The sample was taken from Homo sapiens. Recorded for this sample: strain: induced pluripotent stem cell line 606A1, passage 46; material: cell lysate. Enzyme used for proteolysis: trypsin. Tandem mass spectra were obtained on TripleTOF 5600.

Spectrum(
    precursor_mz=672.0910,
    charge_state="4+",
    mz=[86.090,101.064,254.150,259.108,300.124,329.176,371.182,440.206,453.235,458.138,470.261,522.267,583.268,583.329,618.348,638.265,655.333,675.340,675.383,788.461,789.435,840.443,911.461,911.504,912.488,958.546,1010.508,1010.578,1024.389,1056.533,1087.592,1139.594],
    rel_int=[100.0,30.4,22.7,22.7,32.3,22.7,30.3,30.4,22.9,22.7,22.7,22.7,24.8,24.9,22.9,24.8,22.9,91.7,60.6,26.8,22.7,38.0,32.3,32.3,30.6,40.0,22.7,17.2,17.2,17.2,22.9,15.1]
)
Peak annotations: 101.064 -> y2-NH3²⁺ | 329.176 -> y3-H2O | 453.235 -> b4-NH3 | 470.261 -> b4 | 618.348 -> y6 | 788.461 -> y8 | 840.443 -> b7 | 958.546 -> y10 | 1087.592 -> y11 | 1139.594 -> b10
Peptide call: VLQELQEAVEC[Carbamidomethyl]EGLEGLIGASLEAK
ID confidence: 90%
Not ruled out: none
Modifications: carbamidomethylation on C11
Elemental formula: C115H193N29O42S
Calculated mass: 2684.3579 Da
Bonds covered: 7 of 24
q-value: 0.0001
Source protein: Vertnin (VRTN, Q9H8Y1)
Species: Homo sapiens